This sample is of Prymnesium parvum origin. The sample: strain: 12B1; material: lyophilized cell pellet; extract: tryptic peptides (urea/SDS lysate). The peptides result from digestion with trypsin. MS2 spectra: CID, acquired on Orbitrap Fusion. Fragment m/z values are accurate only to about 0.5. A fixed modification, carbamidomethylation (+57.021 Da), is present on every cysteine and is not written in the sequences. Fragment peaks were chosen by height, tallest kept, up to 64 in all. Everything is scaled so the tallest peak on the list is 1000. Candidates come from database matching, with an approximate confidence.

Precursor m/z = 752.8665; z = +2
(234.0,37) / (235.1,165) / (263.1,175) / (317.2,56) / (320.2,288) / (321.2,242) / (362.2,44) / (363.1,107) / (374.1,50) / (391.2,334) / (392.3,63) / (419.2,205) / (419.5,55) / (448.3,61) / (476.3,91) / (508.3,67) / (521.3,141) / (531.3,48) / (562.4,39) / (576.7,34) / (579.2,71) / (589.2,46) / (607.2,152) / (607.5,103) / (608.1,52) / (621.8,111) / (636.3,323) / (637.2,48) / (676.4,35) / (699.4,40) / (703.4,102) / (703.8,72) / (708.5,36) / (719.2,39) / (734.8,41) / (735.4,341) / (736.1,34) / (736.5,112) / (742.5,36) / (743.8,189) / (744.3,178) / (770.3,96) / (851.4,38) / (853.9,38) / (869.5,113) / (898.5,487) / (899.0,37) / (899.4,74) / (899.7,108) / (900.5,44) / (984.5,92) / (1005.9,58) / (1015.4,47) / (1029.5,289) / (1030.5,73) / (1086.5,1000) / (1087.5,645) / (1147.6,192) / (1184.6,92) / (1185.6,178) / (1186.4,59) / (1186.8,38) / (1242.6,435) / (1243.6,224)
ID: VYGVGMYVDSLSSK - almost certain, 99%
Modifications: none
Calculated mass: 1503.7279 Da
Bonds covered: 10 of 13
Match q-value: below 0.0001
Protein: Chalcone isomerase domain-containing protein (AB1Y20_022350, A0AB34JJA0)
Location: 47-60
Species: Prymnesium parvum
Identified fragments:
y10 1086.5
y10 iso1 1087.5
y8 898.5
y12 1242.6
y7 735.4
a4 391.2
y6 636.3
y9 1029.5
b3 320.2
y3 321.2
y12 iso1 1243.6
b4 419.2
p-H2O 2+ 743.8
y11 1185.6
b2 263.1
a2 235.1
b6 607.2
y5 521.3
b8 869.5
y12 2+ 621.8
y13 2+ 703.4
b7 770.3
b9 984.5
b11 1184.6
b5 476.3
y9 iso1 1030.5
a6 579.2
a5 448.3
y11 iso1 1186.4
y6 iso1 637.2
b6-H2O 589.2
b8-H2O 851.4